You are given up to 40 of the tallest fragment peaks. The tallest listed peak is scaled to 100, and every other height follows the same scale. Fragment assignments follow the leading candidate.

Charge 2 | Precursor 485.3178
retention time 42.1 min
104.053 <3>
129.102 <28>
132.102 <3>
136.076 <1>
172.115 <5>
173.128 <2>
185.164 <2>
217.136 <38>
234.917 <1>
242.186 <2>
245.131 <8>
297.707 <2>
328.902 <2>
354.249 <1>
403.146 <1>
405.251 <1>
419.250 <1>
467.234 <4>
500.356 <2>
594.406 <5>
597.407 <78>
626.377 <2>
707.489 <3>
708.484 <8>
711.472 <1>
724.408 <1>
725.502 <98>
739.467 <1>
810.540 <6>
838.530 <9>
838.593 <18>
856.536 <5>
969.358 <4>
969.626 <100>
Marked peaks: {"132.102": "y1", "500.356": "y4", "597.407": "y5", "725.502": "y6", "838.593": "y7", "245.131": "b2", "626.377": "b5", "739.467": "b6", "838.530": "b7", "217.136": "a2", "711.472": "a6", "810.540": "a7", "969.626": "prec", "242.186": "IK internal", "104.053": "imm(M)"}
Possible peptides:
  MIKPRIVL [secure, 99%]
Molecular formula: C45H84N12O9S | Monoisotopic mass: 968.6205 Da | Precursor error: +0.6 ppm | Bonds covered: 7 of 7 | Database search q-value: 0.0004

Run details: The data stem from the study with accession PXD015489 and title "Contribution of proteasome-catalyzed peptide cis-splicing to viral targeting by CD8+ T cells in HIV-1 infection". Sample origin: Homo sapiens. Conditions of this sample: strain: C8166; material: T cell line cells; treatment: HIV-1 IIIB infection; extract: HLA class I-bound peptides (W6/32 immunoprecipitation). Prep note: protease digestion skipped. Tandem mass spectra were obtained on Orbitrap Fusion Lumos.